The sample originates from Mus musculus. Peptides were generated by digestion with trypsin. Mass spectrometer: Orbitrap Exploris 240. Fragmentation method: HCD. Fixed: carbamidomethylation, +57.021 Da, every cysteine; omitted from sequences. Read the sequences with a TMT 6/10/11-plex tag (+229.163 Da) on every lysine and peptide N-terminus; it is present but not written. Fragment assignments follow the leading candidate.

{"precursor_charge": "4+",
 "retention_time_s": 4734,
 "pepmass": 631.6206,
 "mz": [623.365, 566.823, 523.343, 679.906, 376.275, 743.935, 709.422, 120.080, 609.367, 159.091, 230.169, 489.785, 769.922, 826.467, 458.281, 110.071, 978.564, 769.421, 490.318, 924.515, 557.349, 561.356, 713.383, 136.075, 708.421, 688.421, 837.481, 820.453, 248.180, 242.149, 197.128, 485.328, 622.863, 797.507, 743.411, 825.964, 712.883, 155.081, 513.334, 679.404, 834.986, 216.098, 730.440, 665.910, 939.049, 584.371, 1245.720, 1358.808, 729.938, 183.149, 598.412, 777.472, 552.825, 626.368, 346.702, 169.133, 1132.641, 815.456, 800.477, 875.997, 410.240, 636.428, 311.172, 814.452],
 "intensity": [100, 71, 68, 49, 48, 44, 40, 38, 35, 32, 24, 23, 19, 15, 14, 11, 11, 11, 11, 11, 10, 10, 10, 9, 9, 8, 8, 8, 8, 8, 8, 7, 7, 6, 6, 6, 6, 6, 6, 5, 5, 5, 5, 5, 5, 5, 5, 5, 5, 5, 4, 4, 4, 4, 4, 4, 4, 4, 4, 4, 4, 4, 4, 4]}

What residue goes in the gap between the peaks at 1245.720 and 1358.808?
Here the gap is 113.088, a match for leucine or isoleucine (L/I) with its residue mass of 113.084.

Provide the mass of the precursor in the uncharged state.
Take the m/z, subtract 1.00728, multiply what remains by 4, and you get 2522.453 Da.

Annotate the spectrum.
623.365 = b7^2 | 566.823 = b6^2 | 523.343 = y2 | 679.906 = b8^2 | 376.275 = y1 | 743.935 = b9^2 | 709.422 = y3 | 120.080 = Imm-F | 159.091 = Imm-W | 230.169 = cleaved tag | 489.785 = b4^2 | 978.564 = b4 | 924.515 = y5 | 837.481 = y4 | 820.453 = y4-NH3 | 242.149 = int. LQ | 155.081 = int. PG | 834.986 = b11-H2O^2 | 216.098 = int. SQ | 1245.720 = b7 | 1358.808 = b8 | 346.702 = y3-NH3^2 | 1132.641 = b6 | 800.477 = b10^2

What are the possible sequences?
DKFEPGILQLSQWFK
How sure: 0.99

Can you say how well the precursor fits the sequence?
Compared with the calculated m/z (631.6199), the error amounts to +1.1 ppm.

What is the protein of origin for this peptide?
Prostaglandin reductase 2 (Ptgr2, Q8VDQ1), residues 294 to 308.